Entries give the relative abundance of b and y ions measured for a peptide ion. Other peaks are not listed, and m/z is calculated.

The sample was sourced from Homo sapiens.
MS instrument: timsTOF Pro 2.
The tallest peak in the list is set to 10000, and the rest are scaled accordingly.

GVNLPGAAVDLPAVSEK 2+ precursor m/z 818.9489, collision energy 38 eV
[271.140]=10000 [b3]
[276.155]=547 [y2]
[363.187]=2086 [y3]
[384.224]=4399 [b4]
[462.256]=582 [y4]
[481.277]=776 [b5]
[533.293]=527 [y5]
[538.298]=353 [b6]
[609.336]=2009 [b7]
[630.346]=3201 [y6]
[680.373]=936 [b8]
[743.430]=1351 [y7]
[779.441]=471 [b9]
[858.457]=1774 [y8]
[894.468]=194 [b10]
[957.525]=1996 [y9]
[1007.552]=485 [b11]
[1028.562]=2183 [y10]
[1099.599]=319 [y11]
[1104.605]=125 [b12]
[1156.621]=1088 [y12]
[1175.642]=159 [b13]
[1253.674]=5234 [y13]
[1274.710]=388 [b14]
[1366.758]=298 [y14]
[1480.801]=270 [y15]

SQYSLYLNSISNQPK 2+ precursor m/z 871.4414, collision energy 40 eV
[379.161]=10000 [b3]
[486.267]=4109 [y4]
[573.299]=6851 [y5]
[773.415]=3289 [y7]
[855.425]=2466 [b7]
[887.458]=5479 [y8]
[1000.542]=4385 [y9]
[1163.605]=9863 [y10]
[1363.722]=9453 [y12]
[1595.770]=5205 [b14]

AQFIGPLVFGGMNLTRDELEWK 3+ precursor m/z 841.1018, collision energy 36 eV
[333.192]=6665 [y2]
[347.171]=10000 [b3]
[460.255]=2798 [b4]
[517.277]=2440 [b5]
[652.336]=5117 [y10(2+)]
[717.856]=5654 [y11(2+)]
[746.367]=6431 [y12(2+)]
[848.412]=3096 [y14(2+)]
[897.946]=2084 [y15(2+)]
[1003.014]=3750 [y17(2+)]
[1031.525]=3215 [y18(2+)]
[1088.067]=4524 [y19(2+)]
[1161.601]=3511 [y20(2+)]

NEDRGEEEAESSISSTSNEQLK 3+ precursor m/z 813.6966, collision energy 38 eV
[258.114]=3750 [b4(2+)]
[260.197]=8335 [y2]
[388.255]=2084 [y3]
[497.246]=4375 [y9(2+)]
[515.707]=7710 [b9(2+)]
[553.788]=6562 [y10(2+)]
[580.229]=10000 [b10(2+)]
[623.745]=5415 [b11(2+)]
[631.341]=4480 [y5]
[718.373]=4480 [y6]
[805.381]=5938 [y15(2+)]
[819.421]=7710 [y7]
[906.453]=8853 [y8]
[959.370]=5835 [b8]
[993.485]=5312 [y9]
[1026.417]=3230 [b19(2+)]
[1030.407]=5835 [b9]
[1106.569]=2708 [y10]
[1159.450]=7085 [b10]
[1280.633]=2084 [y12]
[1333.514]=4583 [b12]
[1409.675]=1042 [y13]

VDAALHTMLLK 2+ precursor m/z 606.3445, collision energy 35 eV
[286.140]=4946 [b3]
[357.177]=6313 [b4]
[504.321]=4946 [y4]
[605.369]=4631 [y5]
[607.320]=9370 [b6]
[708.367]=7896 [b7]
[742.428]=3579 [y6]
[855.512]=7051 [y7]
[926.549]=6841 [y8]
[952.492]=2421 [b9]
[997.586]=9580 [y9]
[1112.613]=10000 [y10]

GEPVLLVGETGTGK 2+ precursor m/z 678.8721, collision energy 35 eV
[284.124]=5288 [b3]
[362.203]=4875 [y4]
[463.251]=5952 [y5]
[496.277]=6694 [b5]
[592.294]=826 [y6]
[649.315]=4297 [y7]
[708.429]=3635 [b7]
[748.384]=4133 [y8]
[861.468]=744 [y9]
[974.552]=10000 [y10]
[1170.673]=4380 [y12]

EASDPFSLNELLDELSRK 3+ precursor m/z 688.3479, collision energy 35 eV
[390.246]=9351 [y3]
[503.330]=8569 [y4]
[608.830]=6362 [y10(2+)]
[665.372]=5972 [y11(2+)]
[708.888]=5454 [y12(2+)]
[747.400]=2986 [y6]
[782.422]=9609 [y13(2+)]
[830.949]=9741 [y14(2+)]
[860.484]=6621 [y7]
[888.462]=9741 [y15(2+)]
[931.978]=10000 [y16(2+)]
[973.568]=6494 [y8]
[1102.610]=5063 [y9]

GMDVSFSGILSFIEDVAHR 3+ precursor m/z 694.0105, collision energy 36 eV
[304.096]=7588 [b3]
[722.383]=7930 [y13(2+)]
[726.353]=7124 [y6]
[839.433]=4138 [y15(2+)]
[888.968]=10000 [y16(2+)]
[894.403]=2874 [b9]
[946.481]=5864 [y17(2+)]
[986.505]=5288 [y8]
[1073.537]=6094 [y9]

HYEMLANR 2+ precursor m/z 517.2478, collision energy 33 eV
[301.130]=8726 [b2]
[360.199]=6177 [y3]
[473.283]=2357 [y4]
[604.324]=6367 [y5]
[733.366]=10000 [y6]
[745.334]=637 [b6]
[896.429]=1783 [y7]

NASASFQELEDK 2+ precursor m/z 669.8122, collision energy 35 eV
[273.119]=8149 [b3]
[391.182]=7285 [y3]
[761.368]=7407 [y6]
[995.468]=6050 [y8]
[1066.505]=5430 [y9]
[1153.537]=10000 [y10]